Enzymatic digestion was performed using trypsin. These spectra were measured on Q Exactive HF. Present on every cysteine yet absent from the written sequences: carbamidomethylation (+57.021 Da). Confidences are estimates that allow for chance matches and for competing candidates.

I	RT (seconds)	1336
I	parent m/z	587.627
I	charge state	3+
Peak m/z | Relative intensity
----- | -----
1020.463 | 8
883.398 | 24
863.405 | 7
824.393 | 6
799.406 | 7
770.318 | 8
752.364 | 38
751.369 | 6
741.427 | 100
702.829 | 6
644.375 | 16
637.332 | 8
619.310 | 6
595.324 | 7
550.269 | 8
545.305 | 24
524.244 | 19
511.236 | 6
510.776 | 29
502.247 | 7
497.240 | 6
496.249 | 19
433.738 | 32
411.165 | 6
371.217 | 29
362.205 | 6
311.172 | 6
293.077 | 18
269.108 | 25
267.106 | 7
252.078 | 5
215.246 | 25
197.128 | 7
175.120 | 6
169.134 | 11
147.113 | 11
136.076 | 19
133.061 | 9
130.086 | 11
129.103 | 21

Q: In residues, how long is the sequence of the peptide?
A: 16 amino acid residues.

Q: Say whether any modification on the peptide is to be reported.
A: No, none.

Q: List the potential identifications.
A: IGSHEIDMHPVNGQVK (confidence 0.90)

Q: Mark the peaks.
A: {"147.11": "y1 +K", "545.31": "y5", "644.38": "y6 +V", "741.43": "y7 +P", "371.22": "y7++", "824.39": "y15++", "524.24": "b5", "637.33": "b6 +I", "752.36": "b7 +D", "883.40": "b8 +M", "1020.46": "b9 +H", "129.10": "y1-H2O", "130.09": "y1-NH3", "496.25": "a5", "169.13": "int PV-CO", "197.13": "int PV", "269.11": "int MH", "311.17": "int PVN", "411.17": "int GSHE", "595.32": "int PVNGQV"}